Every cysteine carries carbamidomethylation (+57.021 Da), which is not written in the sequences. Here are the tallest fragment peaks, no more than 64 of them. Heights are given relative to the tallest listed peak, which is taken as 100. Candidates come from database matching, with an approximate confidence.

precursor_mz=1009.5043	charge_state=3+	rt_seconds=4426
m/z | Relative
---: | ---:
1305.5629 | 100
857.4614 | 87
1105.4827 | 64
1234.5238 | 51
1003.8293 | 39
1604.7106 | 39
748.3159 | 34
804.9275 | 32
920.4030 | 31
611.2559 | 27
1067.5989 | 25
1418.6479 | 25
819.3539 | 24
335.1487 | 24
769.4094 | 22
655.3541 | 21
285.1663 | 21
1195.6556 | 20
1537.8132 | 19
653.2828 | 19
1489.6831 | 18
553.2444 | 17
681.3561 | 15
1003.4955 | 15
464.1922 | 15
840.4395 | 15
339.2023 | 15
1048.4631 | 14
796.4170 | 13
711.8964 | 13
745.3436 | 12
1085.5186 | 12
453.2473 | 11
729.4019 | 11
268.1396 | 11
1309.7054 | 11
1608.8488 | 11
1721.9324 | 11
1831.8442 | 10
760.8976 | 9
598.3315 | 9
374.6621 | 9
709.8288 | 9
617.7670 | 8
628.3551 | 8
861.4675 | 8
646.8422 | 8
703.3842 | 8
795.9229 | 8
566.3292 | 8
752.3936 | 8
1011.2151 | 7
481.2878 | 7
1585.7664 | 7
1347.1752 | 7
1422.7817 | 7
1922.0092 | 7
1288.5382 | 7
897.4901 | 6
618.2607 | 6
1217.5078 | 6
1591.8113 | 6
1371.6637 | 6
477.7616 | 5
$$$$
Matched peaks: y(2) +CR = 335.1487 | y(3) +E = 464.1922 | y(4) +F = 611.2559 | y(5) +H = 748.3159 | y(5)^2 = 374.6621 | y(6) +A = 819.3539 | y(7) +T = 920.4030 | y(8) +Q = 1048.4631 | y(9) +G = 1105.4827 | y(9)^2 = 553.2444 | y(10) +E = 1234.5238 | y(10)^2 = 617.7670 | y(11) +A = 1305.5629 | y(11)^2 = 653.2828 | y(12) +I = 1418.6479 | y(12)^2 = 709.8288 | y(13) +A = 1489.6831 | y(13)^2 = 745.3436 | y(14) +D = 1604.7106 | y(16) +NI = 1831.8442 | y(19)^2 +PLQ = 1085.5186 | y(24)^2 = 1371.6637 | b(2) +QR = 285.1663 | b(4) +PV = 481.2878 | b(5) +F = 628.3551 | b(6) +T = 729.4019 | b(7) +Q = 857.4614 | b(8)^2 +P = 477.7616 | b(9) +L = 1067.5989 | b(10) +Q = 1195.6556 | b(10)^2 = 598.3315 | b(11) +N = 1309.7054 | b(11)^2 = 655.3541 | b(12) +I = 1422.7817 | b(12)^2 = 711.8964 | b(13) +D = 1537.8132 | b(13)^2 = 769.4094 | b(14) +A = 1608.8488 | b(14)^2 = 804.9275 | b(15) +I = 1721.9324 | b(15)^2 = 861.4675 | b(17) +AE = 1922.0092 | y(10)-NH3 = 1217.5078 | y(11)-NH3 = 1288.5382 | b(2)-NH3 = 268.1396 | b(7)-NH3 = 840.4395 | b(11)-NH3^2 = 646.8422 | b(12)-NH3^2 = 703.3842 | b(13)-NH3^2 = 760.8976 | b(14)-NH3 = 1591.8113 | b(14)-H2O^2 = 795.9229 | b(14)-NH3^2 = 796.4170 | parent-H2O^3 = 1003.4955 | parent-NH3^3 = 1003.8293 | QPL internal = 339.2023 | PLQN internal = 453.2473 | PLQNI internal = 566.3292 | PLQNID internal = 681.3561
Rank 1: QRPVFTQPLQNIDAIAEGQTAHFECR (confident, 99%)
Mods: only the fixed ones | Calculated mass: 3025.4828 Da | Precursor error: +2.7 ppm | Cleavages seen: 22 of 25 | Observed mass: 3025.491 Da | Stretches of unproven order: Q1-R2, P3-V4, C25-R26

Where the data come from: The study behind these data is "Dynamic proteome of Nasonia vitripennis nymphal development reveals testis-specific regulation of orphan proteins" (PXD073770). Sample from Nasonia vitripennis. The sample was digested using trypsin. Which instrument? Q Exactive HF.